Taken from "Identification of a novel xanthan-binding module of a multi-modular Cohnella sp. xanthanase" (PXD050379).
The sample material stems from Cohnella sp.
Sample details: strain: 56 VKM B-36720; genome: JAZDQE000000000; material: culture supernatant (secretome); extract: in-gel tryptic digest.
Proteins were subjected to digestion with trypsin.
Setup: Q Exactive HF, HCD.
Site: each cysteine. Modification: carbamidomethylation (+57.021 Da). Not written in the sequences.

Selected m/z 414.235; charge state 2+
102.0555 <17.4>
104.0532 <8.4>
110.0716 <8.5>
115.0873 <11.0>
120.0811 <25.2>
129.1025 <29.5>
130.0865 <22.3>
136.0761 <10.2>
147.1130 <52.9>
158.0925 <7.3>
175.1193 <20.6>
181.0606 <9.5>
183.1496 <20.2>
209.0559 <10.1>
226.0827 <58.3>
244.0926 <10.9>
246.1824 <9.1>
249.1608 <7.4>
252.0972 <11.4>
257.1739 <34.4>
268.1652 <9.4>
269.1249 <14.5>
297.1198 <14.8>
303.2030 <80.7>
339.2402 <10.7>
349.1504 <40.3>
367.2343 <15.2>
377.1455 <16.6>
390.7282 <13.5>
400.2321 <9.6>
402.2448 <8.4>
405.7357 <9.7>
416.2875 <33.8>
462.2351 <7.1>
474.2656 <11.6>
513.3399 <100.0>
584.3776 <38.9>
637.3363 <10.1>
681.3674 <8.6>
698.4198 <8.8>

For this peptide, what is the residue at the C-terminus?
K, lysine.

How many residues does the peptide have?
8 residues in total.

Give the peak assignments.
147.11 is y1, 246.18 is y2, 303.20 is y3, 416.29 is y4, 513.34 is y5, 257.17 is y5^2, 584.38 is y6, 698.42 is y7, 244.09 is b2, 129.10 is y1-H2O, 130.09 is y1-NH3, 226.08 is b2-H2O, 297.12 is b3-H2O, 102.06 is a1, 268.17 is PIG internal, 367.23 is PIGV internal

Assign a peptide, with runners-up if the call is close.
ENAPIGVK
Certainty: firm, 99%

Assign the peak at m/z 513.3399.
m/z 513.3399 is due to y5, that is, the last 5 residues (PIGVK), charge 1+.

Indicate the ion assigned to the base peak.
The peak at m/z 513.3399 is y5: the last 5 residues (PIGVK), charge 1+.